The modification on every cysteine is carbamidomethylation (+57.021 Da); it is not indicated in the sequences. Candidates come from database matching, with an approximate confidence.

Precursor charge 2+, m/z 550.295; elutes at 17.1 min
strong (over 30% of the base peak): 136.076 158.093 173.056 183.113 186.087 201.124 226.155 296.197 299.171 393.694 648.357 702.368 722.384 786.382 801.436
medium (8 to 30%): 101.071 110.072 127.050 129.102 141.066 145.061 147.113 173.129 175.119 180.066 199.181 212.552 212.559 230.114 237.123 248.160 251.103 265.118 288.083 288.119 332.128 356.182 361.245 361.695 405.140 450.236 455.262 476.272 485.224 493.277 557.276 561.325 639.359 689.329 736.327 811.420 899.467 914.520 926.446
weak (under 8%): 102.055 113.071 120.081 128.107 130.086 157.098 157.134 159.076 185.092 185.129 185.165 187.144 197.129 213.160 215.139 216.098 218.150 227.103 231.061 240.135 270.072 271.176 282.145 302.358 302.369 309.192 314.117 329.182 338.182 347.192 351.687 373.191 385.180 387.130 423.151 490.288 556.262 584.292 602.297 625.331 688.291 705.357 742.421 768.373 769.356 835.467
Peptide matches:
1. VTIPSM[Oxidation]PKPN (near certain, 99%)
PTMs: oxidation on M6 | Bonds covered: 6 of 9 | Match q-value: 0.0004 | Measured neutral mass: 1098.575 Da | Cleavage: one end was not made by the enzyme | Residues whose order the peaks leave open: V1-T2, P7-K8, P9-N10
What each peak is:
a2 173.129
b2-H2O 183.113
b2 201.124
y2 230.114
b3-H2O 296.197
internal-PSM[Oxidation]-H2O 314.117
internal-PSM[Oxidation] 332.128
y7-CH4SO++ 361.695
internal-M[Oxidation]PK 373.191
y7-NH3++ 385.180
y7++ 393.694
y8++ 450.236
y4 455.262
internal-PSM[Oxidation]PK 557.276
y5 602.297
y6-CH4SO 625.331
y6 689.329
y7-CH4SO 722.384
y7-H2O 768.373
y7-NH3 769.356
y7 786.382
y8-CH4SO 835.467
y8 899.467

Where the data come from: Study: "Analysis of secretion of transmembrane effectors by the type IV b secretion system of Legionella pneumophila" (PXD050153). The sample comes from Legionella pneumophila. The protease here was trypsin. Mass spectrometer: Q Exactive. Fragmentation method: HCD.